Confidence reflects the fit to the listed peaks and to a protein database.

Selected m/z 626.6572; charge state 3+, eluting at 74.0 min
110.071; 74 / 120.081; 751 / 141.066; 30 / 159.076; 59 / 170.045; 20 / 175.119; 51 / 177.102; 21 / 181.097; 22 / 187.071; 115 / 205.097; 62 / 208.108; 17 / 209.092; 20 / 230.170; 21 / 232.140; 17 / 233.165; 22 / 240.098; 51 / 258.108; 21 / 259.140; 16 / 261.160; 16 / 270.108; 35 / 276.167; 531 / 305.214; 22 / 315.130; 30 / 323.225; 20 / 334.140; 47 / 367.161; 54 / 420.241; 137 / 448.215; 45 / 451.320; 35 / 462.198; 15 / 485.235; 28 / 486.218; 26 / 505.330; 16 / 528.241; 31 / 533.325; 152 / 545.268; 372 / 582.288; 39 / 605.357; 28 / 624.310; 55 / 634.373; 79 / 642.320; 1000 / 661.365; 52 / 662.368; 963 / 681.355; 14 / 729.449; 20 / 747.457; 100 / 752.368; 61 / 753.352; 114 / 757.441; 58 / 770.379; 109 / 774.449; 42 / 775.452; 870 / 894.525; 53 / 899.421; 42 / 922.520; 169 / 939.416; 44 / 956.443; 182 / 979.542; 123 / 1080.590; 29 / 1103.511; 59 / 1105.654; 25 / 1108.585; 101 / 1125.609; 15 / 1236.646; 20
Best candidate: (+304.21)-DLELFGEQPPGDTR (almost certain)
PTMs: a TMTpro tag on the N-terminus
Elemental formula: C76[13C]7H129N19[15N]2O28
Backbone bonds with an ion: 12 of 13
Protein: STE20-related kinase adapter protein alpha (Strada, A0A8I6GKR2)
Protein positions: 26-39
Precursor neutral mass: 1876.950 Da
Ion assignments: 642.320 is y6, 662.368 is b3, 775.452 is b4, 120.081 is imm(F), 276.167 is y2, 545.268 is y5, 956.443 is y9, 922.520 is b5, 533.325 is b2, 420.241 is b1, 979.542 is b6, 187.071 is int(GE), 753.352 is y7-NH3, 770.379 is y7, 1108.585 is b7, 747.457 is a4, 634.373 is a3, 205.097 is int(FG), 752.368 is y7-H2O, 1103.511 is y10, 159.076 is int(GE-CO), 757.441 is b4-H2O, 624.310 is y6-H2O, 367.161 is int(PPGD), 894.525 is a5, 175.119 is y1, 240.098 is int(EQ-H2O), 334.140 is int(FGE), 448.215 is y4, 939.416 is y9-NH3, 899.421 is y8, 270.108 is int(PGD), 528.241 is y5-NH3, 315.130 is int(GEQ), 1080.590 is a7, 233.165 is int(LF-CO), 305.214 is intact tag, 258.108 is int(EQ), 177.102 is int(FG-CO), 1236.646 is b8, 505.330 is a2, 261.160 is int(LF), 259.140 is y2-NH3, 462.198 is int(FGEQ)

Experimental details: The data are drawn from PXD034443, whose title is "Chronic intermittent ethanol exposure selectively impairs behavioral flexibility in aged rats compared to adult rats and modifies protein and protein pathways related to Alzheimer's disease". The material is from Rattus norvegicus. Sample details: material: hippocampus; time: young adult (8 weeks old at start); tmt mix: ethanol gavage and water gavage rats; fraction: 15. Proteolysis was carried out with trypsin. Source instrument: Q Exactive HF.